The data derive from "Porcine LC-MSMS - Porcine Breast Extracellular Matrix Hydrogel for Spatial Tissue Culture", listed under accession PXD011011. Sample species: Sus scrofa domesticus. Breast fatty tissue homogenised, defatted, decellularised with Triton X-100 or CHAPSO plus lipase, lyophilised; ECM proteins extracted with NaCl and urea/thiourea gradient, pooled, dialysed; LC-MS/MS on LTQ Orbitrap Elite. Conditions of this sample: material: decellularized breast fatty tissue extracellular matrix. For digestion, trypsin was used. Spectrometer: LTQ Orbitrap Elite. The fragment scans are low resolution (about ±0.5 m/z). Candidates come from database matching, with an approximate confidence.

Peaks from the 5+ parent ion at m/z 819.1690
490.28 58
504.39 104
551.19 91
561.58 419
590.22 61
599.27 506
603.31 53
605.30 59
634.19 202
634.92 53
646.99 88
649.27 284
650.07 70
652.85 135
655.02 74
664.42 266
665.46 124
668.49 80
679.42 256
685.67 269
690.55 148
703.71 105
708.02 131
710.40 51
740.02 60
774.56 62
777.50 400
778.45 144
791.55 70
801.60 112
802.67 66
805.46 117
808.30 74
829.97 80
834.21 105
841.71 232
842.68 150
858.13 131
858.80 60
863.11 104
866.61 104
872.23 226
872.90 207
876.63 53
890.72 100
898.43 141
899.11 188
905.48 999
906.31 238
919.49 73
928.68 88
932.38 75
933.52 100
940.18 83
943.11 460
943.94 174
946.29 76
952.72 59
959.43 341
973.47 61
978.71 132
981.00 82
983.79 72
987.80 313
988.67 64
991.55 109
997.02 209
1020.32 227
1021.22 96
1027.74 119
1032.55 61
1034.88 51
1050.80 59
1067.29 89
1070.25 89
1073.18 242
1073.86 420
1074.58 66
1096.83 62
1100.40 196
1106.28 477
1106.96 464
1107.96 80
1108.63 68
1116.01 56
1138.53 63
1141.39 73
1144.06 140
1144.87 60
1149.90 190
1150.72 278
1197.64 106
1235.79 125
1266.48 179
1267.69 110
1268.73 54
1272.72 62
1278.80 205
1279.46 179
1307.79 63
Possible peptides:
1) YHDRDVWKPVPC[Carbamidomethyl]QIC[Carbamidomethyl]VC[Carbamidomethyl]DNGNVLC[Carbamidomethyl]DDVIC[Carbamidomethyl]DEIK - 0.99
Calculated mass: 4090.8104 Da
Precursor error: -0.4 ppm
Matched intensity: 33%
Bonds covered: 13 of 32
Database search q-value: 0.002
Protein match: Alpha1 chain of type I collagen (COL1A1, A0A1S7J210)
Protein positions: 50-82
Organism: Sus scrofa
Measured neutral mass: 4090.809 Da
Residues whose order the peaks leave open: Y1-P9, V10-Q13, C15-V16, D18-N21, C24-D25, D30-K33
What each peak is:
b22^3: 905.48
b9^2 or b14^3: 599.27
b27^3 or y9: 1106.28
b23^3: 943.11
y6: 777.50
y5: 664.42
b13^2: 841.71
y17^2: 1020.32
y19^2: 1149.90
y10: 1266.48
y11^2: 690.55
y6 M+1: 778.45
y5 M+1: 665.46
b16^2: 1027.74
y8: 991.55
b9: 1197.64
y4: 504.39
y16^2: 940.18
b21^2: 1307.79
y7: 876.63